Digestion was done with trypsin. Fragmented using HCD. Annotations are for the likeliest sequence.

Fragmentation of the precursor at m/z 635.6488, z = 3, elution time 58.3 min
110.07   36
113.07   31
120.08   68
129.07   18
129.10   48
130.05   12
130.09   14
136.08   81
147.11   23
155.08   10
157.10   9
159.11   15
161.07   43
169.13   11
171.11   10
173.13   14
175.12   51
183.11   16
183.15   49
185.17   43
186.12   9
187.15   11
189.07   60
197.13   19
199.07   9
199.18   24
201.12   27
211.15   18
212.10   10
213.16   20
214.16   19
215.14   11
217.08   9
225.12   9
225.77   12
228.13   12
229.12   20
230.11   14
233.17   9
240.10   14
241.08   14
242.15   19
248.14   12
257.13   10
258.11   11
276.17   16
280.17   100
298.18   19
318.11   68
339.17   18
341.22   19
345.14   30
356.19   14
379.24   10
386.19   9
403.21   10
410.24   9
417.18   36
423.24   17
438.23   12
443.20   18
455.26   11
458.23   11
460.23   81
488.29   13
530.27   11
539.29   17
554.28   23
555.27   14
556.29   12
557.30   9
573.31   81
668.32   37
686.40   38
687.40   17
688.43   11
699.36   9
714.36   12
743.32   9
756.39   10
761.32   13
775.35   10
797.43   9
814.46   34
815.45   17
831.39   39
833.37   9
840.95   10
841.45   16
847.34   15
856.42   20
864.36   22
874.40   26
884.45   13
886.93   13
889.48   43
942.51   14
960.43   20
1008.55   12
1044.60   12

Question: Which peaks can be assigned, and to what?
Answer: y1 at 175.12, y2 at 276.17, y3 at 423.24, y4 at 554.28, y5 at 668.32, y6 at 831.39, y7 at 960.43, b2 at 213.16, b3 at 341.22, b4 at 488.29, a2 at 185.17, int ESQ at 345.14, int LESQ at 458.23, immonium F at 120.08, immonium Y at 136.08

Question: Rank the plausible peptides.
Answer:
1) VIQFLESQEYNMFTR | fairly high, 90%

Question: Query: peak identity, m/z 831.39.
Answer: Ion: y6. m/z: 831.39. Corresponds to the last 6 residues (YNMFTR), charge 1+.